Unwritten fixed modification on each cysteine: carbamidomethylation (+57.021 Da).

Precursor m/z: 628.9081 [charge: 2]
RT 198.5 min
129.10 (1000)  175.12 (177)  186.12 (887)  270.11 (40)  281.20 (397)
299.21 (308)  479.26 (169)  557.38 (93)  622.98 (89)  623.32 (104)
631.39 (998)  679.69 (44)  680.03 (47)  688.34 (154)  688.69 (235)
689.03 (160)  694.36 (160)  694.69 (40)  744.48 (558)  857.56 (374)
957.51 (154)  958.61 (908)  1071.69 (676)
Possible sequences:
- GKLTLLPFLVR (confidence 50%)
- GKLTLLPFIVR (confidence 50%)
The sequence fits with Ile and with Leu.
Annotated peaks (first sequence): y1+ 175.12 | y5+ 631.39 | y6+ 744.48 | y7+ 857.56 | y8+ 958.61 | y9+ 1071.69 | b2+ 186.12 | b3+ 299.21 | b3-H2O+ 281.20

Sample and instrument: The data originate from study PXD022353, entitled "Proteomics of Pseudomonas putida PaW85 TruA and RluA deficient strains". Sample origin: Pseudomonas putida KT2440. The sample: strain: PaW85 (KT2440 isogenic); material: whole cells; genotype: truA deletion; medium: M9 glucose + casamino acids; time: mid-log phase. Protease: trypsin. MS/MS acquired on LTQ Orbitrap XL.